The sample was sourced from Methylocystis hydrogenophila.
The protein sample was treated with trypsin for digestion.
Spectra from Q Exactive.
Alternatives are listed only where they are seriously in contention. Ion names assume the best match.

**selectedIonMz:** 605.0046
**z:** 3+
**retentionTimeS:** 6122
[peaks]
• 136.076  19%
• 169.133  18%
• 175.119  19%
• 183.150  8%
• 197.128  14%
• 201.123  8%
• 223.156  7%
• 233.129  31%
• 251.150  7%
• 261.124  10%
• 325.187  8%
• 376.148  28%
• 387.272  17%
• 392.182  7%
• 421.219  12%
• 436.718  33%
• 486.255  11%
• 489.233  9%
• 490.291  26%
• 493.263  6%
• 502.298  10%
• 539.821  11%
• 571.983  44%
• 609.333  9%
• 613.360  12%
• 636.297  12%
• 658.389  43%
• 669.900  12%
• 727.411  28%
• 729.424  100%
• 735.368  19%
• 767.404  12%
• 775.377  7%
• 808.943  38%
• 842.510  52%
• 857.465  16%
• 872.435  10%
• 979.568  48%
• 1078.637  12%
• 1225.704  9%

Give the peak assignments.
175.12 y1; 387.27 y3; 502.30 y4; 658.39 y6; 729.42 y7; 842.51 y8; 979.57 y9; 490.29 y9^2; 1078.64 y10; 539.82 y10^2; 808.94 y14^2; 857.47 y15^2; 571.98 y15^3; 197.13 b2; 735.37 b6; 486.26 b8^2; 169.13 a2; 223.16 int. HI-28; 251.15 int. HI; 392.18 int. DIY; 136.08 Imm-Y

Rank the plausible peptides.
VPFDIYVHIAGVDIVR
Probability: 99%